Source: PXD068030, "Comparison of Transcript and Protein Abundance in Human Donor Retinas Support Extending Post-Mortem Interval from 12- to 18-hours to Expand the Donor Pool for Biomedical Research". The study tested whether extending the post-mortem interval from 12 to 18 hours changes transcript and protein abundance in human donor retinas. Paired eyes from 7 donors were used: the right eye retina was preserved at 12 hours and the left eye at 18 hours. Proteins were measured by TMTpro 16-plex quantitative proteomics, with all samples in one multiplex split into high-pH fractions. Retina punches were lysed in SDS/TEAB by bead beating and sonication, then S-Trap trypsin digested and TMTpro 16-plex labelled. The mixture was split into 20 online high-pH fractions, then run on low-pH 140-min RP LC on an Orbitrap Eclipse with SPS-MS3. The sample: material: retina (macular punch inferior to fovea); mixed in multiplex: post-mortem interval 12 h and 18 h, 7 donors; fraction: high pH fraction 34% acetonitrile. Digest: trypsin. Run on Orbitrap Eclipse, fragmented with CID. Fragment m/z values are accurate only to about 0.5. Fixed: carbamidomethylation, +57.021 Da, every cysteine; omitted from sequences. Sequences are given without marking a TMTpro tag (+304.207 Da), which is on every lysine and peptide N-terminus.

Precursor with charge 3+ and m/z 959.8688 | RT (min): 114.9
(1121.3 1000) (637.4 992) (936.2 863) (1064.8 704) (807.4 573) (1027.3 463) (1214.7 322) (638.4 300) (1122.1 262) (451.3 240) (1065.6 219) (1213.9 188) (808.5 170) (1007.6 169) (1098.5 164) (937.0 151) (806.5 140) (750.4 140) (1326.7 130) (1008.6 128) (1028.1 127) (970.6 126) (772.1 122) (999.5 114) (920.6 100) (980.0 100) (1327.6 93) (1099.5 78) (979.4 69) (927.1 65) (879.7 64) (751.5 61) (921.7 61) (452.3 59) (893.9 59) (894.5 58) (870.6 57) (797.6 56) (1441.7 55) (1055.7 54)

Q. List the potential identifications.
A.
  FLGDYVVDLDTSQLSLGIWK (99%)

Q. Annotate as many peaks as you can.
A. 451.3 y_1 | 637.4 y_2 | 638.4 y_2 M+1 | 750.4 y_3 | 751.5 y_3 M+1 | 772.1 b_11 2+ | 806.5 b_12-H2O 2+ | 807.4 y_4 | 808.5 y_4 M+1 | 870.6 b_13-H2O 2+ | 879.7 b_13 2+ | 920.6 y_5 | 921.7 y_5 M+1 | 927.1 b_14-H2O 2+ | 936.2 b_14 2+ | 970.6 b_15-H2O 2+ | 979.4 b_15 2+ | 999.5 b_6 | 1007.6 y_6 | 1008.6 y_6 M+1 | 1027.3 b_16-H2O 2+ | 1055.7 b_17-H2O 2+ | 1064.8 b_17 2+ | 1098.5 b_7 | 1099.5 b_7 M+1 | 1121.3 b_18 2+ | 1213.9 y_19 2+ | 1326.7 b_9 | 1327.6 b_9 M+1 | 1441.7 b_10